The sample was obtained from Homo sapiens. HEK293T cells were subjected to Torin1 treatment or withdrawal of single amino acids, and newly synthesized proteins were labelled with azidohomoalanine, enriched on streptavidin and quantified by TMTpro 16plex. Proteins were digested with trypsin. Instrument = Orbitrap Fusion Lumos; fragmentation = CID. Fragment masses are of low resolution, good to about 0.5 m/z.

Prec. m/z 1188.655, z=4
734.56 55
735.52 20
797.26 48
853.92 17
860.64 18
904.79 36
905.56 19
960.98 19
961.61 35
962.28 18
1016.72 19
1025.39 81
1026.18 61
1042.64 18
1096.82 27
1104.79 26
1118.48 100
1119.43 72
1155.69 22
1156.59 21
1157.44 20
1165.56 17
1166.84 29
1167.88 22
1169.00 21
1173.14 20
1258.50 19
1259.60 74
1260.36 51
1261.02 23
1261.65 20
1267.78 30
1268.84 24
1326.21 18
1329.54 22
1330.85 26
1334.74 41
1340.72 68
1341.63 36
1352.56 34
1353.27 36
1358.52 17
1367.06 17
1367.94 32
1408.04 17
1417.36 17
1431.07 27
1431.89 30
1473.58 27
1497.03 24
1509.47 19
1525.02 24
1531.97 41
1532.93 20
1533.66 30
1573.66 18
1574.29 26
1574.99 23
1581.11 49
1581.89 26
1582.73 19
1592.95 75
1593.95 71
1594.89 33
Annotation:
y4 734.56
y6 1267.78
y9 1592.95
y9++ 797.26
y17++ 1259.60
y18++ 1352.56
b7 1155.69
b9 1367.94
b13++ 904.79
b15++ 1025.39
b16++ 1118.48
b22++ 1431.07
y9-H2O 1574.99
y5 or b17++ 1166.84
y7 or b21++ 1367.06
y4 isotope 735.52
y9 isotope 1593.95
Best match: [+304.2071]-NTPFLYDLVMTHALQWPSLTVQWLPEVTK[+304.2071]PEGK[+304.2071], 90%
Molecular formula: C204[13C]21H347N45[15N]6O58S
Share of listed intensity explained: 38%
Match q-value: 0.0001
Protein: Histone-binding protein RBBP7 (RBBP7, Q16576)
Order not fixed by the main ion series: N1-D7, L8-V9, M10-A13, L14-Q15, P17-Q22, W23-L24, P25-V27, T28-K29, P30-K33